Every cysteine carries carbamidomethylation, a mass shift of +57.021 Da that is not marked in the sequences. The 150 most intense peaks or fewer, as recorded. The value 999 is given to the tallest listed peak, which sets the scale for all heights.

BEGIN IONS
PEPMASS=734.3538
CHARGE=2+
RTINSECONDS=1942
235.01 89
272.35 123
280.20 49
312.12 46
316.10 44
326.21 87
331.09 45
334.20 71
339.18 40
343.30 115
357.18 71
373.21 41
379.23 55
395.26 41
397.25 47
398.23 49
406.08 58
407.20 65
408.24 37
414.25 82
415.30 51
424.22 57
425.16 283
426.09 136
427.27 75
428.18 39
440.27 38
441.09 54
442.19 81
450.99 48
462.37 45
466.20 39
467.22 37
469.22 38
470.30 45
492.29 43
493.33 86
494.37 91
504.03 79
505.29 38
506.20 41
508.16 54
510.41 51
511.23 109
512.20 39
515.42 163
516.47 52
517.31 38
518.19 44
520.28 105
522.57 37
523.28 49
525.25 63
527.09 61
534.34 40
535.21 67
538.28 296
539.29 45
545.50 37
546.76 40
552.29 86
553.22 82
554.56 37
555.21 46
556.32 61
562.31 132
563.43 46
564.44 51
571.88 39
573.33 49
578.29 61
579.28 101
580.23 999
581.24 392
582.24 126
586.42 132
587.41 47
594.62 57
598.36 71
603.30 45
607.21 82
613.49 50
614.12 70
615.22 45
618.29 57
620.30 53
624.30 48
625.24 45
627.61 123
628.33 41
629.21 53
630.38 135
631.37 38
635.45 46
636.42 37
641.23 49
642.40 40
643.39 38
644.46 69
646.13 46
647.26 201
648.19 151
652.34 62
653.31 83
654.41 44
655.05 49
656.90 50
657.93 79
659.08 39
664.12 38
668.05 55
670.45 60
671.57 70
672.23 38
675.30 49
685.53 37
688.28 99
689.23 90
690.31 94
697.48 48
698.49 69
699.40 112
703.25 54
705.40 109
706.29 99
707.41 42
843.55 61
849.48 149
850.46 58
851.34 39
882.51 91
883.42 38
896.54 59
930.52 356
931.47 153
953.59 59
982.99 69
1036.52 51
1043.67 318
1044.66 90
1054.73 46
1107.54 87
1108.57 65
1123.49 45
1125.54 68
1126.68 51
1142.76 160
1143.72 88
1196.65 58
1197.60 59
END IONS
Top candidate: (+27.99)-HCVISQEATAAPR (confidence 85%)
Elemental formula: C60H98N20O21S | Theoretical neutral mass: 1466.6936 Da | Mass error: -0.4 ppm | Matched intensity: 28% | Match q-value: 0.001 | Source protein: RNA 3'-terminal phosphate cyclase-like protein (TCDM_03424, V5DKG4) | Residues: 246-258 | Protein's organism: Trypanosoma cruzi | Neutral mass: 1466.693 Da | Residues the ladder does not order: H1-C2, Q6-E7, P12-R13
Peak labels: 272.35: y2, 343.30: y3, 414.25: y4, 515.42: y5, 586.42: y6, 843.55: y8, 930.52: y9, 1043.67: y10, 1142.76: y11, 326.21: b2, 425.16: b3, 538.28: b4, 882.51: b7, 953.59: b8, 1125.54: b10, 1196.65: b11, 697.48: y7-H2O, 407.20: b3-H2O, 520.28: b4-H2O, 1036.52: b9-H2O, 1107.54: b10-H2O, 516.47: y5 13C, 539.29: b4 13C, 587.41: y6 13C, 883.42: b7 13C, 931.47: y9 13C, 1044.66: y10 13C, 1126.68: b10 13C, 1143.72: y11 13C

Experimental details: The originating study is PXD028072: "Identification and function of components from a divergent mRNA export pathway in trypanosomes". Species sampled: Trypanosoma cruzi Dm28c. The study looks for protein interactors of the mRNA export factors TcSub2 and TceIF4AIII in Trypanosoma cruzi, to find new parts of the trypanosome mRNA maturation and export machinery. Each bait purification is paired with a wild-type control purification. The enzyme used for digestion was trypsin. Acquisition was done on LTQ Orbitrap XL ETD. The fragment scans are low resolution (about ±0.5 m/z).